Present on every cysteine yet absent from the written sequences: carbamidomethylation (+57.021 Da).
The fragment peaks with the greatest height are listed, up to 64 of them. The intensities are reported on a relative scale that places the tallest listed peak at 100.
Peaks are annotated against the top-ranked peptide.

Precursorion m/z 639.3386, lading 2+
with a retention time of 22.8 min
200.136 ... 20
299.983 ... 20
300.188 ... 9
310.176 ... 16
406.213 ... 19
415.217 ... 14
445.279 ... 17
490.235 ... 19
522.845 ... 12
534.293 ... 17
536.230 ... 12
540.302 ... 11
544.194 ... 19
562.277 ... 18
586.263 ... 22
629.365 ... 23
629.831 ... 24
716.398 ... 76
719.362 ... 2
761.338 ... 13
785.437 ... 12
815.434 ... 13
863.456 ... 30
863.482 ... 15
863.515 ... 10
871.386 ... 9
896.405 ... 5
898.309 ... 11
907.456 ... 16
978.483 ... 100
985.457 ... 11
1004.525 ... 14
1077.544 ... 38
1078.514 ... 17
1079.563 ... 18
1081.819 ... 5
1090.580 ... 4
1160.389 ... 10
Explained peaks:
- 445.279: y(4)
- 629.365: y(6)
- 716.398: y(7)
- 863.456: y(8)
- 978.483: y(9)
- 1077.544: y(10)
- 300.188: b(3)
- 415.217: b(4)
- 562.277: b(5)
- 200.136: y(2)-H2O
- 534.293: a(5)
Rank 1: TVVDFSSPNIAK
Confidence: 0.99
Modified residues: none; Formula: C57H92N14O19; Precursor error: -2.9 ppm; Explained intensity: 50%; Backbone bonds with an ion: 6 of 11; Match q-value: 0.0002; Neutral mass: 1276.663 Da; Residues whose order the peaks leave open: T1-V2, S7-P8, N9-K12

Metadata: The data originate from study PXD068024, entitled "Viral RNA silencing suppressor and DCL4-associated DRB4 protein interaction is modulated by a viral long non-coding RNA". The sample was prepared from Nicotiana benthamiana. Recorded for this sample: material: leaf; treatment: TurboID-EYFP-p14 (bait); extract: streptavidin enrichment of biotinylated proteins; dose: 200 µM biotin; time: 40 h post-infiltration plus 6 h biotin; method: timsTOF Pro 2, DDA. The peptides result from digestion with trypsin.